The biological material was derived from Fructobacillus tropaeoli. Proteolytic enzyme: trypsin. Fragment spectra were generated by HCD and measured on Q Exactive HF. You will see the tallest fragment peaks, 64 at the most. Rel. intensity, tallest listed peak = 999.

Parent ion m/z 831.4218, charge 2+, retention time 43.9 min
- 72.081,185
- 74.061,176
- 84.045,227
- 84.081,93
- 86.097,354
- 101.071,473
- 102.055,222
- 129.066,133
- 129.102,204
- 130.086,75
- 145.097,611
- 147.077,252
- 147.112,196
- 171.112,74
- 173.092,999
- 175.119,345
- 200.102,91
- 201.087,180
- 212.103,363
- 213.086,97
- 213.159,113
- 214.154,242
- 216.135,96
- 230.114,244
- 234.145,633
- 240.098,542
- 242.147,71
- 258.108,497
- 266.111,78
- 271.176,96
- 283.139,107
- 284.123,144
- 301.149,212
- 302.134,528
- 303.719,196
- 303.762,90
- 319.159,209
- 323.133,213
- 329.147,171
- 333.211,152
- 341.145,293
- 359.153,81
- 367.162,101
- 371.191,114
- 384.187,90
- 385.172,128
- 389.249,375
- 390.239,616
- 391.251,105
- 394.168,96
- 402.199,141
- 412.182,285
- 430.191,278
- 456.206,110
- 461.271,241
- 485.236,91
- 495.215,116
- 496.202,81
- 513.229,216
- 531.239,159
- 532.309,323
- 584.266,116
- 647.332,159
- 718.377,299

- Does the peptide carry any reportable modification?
  The answer is no.

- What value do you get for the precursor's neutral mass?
  Take the m/z, subtract 1.00728, multiply what remains by 2, and you get 1660.829 Da.

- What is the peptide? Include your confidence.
  TAEQTAQTIADAAGVSK
ID confidence: firm

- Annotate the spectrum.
  147.11 y1, 234.15 y2, 333.21 y3, 390.24 y4, 461.27 y5, 532.31 y6, 647.33 y7, 718.38 y8, 173.09 b2, 302.13 b3, 430.19 b4, 531.24 b5, 129.10 y1-H2O, 130.09 y1-NH3, 216.14 y2-H2O, 284.12 b3-H2O, 412.18 b4-H2O, 513.23 b5-H2O, 584.27 b6-H2O, 74.06 a1, 145.10 a2, 402.20 a4, 129.07 int(AG), 200.10 int(AQ), 201.09 int(AE), 212.10 int(QT-H2O), 230.11 int(QT), 240.10 int(EQ-H2O), 258.11 int(EQ), 283.14 int(QTA-H2O), 301.15 int(QTA), 329.15 int(AEQ), 341.15 int(EQT-H2O), 359.15 int(EQT), 371.19 int(IADA), 72.08 imm. V, 84.05 imm. E-H2O, 84.08 imm. K-NH3, 86.10 imm. L/I, 101.07 imm. Q, 102.06 imm. E

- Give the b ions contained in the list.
  b2, b3, b4 and b5.